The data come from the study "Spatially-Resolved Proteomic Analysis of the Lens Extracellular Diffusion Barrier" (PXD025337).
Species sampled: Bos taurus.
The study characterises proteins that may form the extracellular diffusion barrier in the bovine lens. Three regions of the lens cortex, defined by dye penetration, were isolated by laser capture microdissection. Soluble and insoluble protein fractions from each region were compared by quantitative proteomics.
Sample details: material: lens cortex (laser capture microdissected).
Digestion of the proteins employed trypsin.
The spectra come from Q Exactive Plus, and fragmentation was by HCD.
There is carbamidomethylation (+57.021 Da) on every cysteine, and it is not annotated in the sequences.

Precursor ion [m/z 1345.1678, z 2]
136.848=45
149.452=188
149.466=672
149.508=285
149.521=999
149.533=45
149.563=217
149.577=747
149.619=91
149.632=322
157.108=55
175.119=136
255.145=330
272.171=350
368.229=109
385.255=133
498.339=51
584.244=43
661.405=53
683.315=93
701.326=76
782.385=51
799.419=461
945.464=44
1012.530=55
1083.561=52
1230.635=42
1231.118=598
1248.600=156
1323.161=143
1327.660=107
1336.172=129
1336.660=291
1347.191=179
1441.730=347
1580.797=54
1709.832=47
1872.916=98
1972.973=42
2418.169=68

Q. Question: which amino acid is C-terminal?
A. Arginine (R).

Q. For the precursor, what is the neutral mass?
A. Taking the proton mass 1.00728 off the m/z and then multiplying by 2 gives 2688.321 Da.

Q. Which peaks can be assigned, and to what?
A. y1 (175.12), y2 (272.17), y3 (385.26), y4 (498.34), y5 (661.41), y8 (1012.53), y9 (1083.56), y10 (1230.64), y12 (1441.73), y13 2+ (799.42), y15 2+ (945.46), y21 2+ (1231.12), b7 (701.33), b11 (1248.60), b21 (2418.17), y1-H2O (157.11), y2-NH3 (255.15), y3-NH3 (368.23), y13-NH3 (1580.80), y15-NH3 (1872.92), b7-H2O (683.32), b8-H2O (782.39), prec-H2O 2+ (1336.17), prec-NH3 2+ (1336.66)

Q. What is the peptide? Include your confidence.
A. VEGGTWAVYERPNFAGYMYILPR
ID confidence: near certain